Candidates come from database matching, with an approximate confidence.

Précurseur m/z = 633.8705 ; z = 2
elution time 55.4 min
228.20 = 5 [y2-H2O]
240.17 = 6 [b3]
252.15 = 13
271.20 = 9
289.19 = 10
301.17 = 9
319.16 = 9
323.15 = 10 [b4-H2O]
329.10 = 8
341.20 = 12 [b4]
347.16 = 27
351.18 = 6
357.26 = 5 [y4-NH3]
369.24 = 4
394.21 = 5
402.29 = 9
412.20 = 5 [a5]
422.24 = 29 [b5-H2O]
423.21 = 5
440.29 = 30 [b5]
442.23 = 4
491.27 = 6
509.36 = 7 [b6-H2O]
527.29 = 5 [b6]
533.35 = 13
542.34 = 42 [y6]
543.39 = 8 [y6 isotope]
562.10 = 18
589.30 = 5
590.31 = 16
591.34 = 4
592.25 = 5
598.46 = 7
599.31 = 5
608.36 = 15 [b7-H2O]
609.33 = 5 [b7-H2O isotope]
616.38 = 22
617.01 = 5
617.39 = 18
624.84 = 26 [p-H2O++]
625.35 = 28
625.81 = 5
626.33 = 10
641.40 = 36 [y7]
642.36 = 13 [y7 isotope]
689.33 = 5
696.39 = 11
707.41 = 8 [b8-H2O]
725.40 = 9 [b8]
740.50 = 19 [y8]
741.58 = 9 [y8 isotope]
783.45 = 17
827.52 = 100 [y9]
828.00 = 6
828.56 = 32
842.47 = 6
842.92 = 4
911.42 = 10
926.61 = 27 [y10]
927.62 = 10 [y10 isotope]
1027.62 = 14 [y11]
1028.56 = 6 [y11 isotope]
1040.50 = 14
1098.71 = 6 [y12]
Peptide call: APATVSVVPAGAVK
Chance of being right: 0.99
Other contenders: none
Modified residues: none | Bonds covered: 7 of 13 | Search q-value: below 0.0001 | Protein: Uncharacterized protein (AB1Y20_011260, A0AB34IPK7) | Protein's organism: Prymnesium parvum | Measured neutral mass: 1265.726 Da | Order taken from the database: A1-P2, P9-K14

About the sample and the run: Sample species: Prymnesium parvum. Conditions of this sample: strain: 12B1; material: lyophilized cell pellet; extract: tryptic peptides (urea/SDS lysate). Protein cleavage by trypsin. The measurements used Orbitrap Fusion as the mass spectrometer and CID for fragmentation. Expect fragment mass errors of up to 0.5 m/z.